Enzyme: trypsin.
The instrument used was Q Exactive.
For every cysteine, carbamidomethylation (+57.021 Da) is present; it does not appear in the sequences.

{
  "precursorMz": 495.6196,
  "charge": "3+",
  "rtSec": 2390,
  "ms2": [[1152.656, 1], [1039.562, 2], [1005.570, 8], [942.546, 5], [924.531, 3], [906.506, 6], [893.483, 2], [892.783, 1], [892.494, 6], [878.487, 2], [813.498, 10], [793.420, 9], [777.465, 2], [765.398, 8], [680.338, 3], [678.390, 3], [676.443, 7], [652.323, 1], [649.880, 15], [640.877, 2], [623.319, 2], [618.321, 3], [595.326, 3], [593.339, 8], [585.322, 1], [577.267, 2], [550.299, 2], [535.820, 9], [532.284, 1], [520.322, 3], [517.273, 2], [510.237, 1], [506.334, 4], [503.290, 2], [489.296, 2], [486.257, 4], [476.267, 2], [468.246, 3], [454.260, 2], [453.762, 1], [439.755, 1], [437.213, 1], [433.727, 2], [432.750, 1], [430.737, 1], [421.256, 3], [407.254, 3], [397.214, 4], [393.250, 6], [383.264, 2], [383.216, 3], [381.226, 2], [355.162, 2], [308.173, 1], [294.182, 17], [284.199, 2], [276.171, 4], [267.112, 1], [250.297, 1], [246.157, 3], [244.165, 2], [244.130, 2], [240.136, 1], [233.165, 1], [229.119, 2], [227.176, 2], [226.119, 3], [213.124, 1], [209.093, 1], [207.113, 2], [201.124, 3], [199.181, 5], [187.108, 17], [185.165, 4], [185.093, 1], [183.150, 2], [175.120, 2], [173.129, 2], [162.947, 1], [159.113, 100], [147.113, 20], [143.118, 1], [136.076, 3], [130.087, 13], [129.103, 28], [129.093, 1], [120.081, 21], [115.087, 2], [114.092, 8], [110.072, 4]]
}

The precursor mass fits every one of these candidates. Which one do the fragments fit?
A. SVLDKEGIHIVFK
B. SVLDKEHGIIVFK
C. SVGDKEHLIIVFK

Option B: SVLDKEHGIIVFK. Matching b and y ions: 11 for A, 13 for B and 8 for C.

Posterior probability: 99%
Fragment annotation:
ion	m/z
a2	159.113
y1-H2O	129.103
imm F	120.081
y1	147.113
y2	294.182
b2	187.108
y11^2+	649.880
y1-NH3	130.087
y7	813.498
y9^2+	535.820
y10^2+	593.339
y6	676.443
y3	393.250
int(II-CO)	199.181
y8	942.546
imm H	110.072
y2-H2O	276.171
b4-H2O	397.214
y4	506.334
int(LDKE)	486.257
y7^2+	407.254
int(HGII)	421.256
int(LD-CO)	201.124
y8-H2O	924.531
b8^2+	433.727
int(GII)	284.199
int(II)	227.176
int(LD)	229.119
int(DK)	244.130
int(GIIV)	383.264
y11-H2O^2+	640.877
int(HGI)	308.173
int(EH)	267.112
int(EHGI)	437.213